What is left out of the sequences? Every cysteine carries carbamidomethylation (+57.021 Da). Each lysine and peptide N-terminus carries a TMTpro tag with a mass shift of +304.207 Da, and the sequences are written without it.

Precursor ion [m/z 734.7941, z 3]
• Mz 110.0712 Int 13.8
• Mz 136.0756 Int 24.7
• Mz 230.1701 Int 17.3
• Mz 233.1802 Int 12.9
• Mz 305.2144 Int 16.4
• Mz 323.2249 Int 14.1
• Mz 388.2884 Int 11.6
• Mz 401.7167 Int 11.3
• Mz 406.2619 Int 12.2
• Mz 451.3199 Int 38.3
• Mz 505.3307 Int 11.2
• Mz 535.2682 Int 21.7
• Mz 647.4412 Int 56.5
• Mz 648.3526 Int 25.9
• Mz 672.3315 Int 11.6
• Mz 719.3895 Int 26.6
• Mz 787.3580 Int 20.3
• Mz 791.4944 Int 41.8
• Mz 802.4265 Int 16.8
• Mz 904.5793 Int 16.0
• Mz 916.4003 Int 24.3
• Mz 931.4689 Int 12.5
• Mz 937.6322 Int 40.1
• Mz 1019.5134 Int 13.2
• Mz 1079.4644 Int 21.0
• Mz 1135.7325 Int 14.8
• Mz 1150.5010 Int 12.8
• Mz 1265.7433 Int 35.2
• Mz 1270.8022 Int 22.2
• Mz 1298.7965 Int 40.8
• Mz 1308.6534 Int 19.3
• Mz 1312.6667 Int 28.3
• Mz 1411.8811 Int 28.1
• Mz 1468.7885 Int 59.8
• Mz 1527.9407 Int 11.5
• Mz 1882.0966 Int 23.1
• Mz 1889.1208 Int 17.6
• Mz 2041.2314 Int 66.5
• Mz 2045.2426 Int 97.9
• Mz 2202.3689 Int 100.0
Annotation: y1 +K 451.3199, y3 +PV 647.4412, y5 +GS 791.4944, y6 +I 904.5793, y9 +PTY 1265.7433, b1 +T 406.2619, b2 +V 505.3307, b3 +K 937.6322, b5 +PT 1135.7325, b6 +Y 1298.7965, b7 +I 1411.8811, a6 1270.8022, precursor 2202.3689, imm Y 136.0756, intact tag 305.2144
Sequence: TVKPTYIGSPVK, near certain, 99%
PTMs: only the fixed ones
Chemical formula: C84[13C]21H175N17[15N]6O26
Share of listed intensity explained: 45%
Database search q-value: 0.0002
Protein match: MAP7 domain-containing protein 2 (Map7d2, D4A4L4)
Observed mass: 2201.360 Da
Residues whose order the peaks leave open: P4-T5, G8-S9, P10-V11

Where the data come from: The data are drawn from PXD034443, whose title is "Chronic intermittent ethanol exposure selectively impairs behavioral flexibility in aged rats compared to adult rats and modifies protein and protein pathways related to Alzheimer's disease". The sample comes from Rattus norvegicus. Sample conditions: material: hippocampus; time: aged (70 weeks old at start); tmt mix: ethanol gavage and water gavage rats; fraction: 21. Digested with trypsin. Acquisition instrument: Q Exactive HF.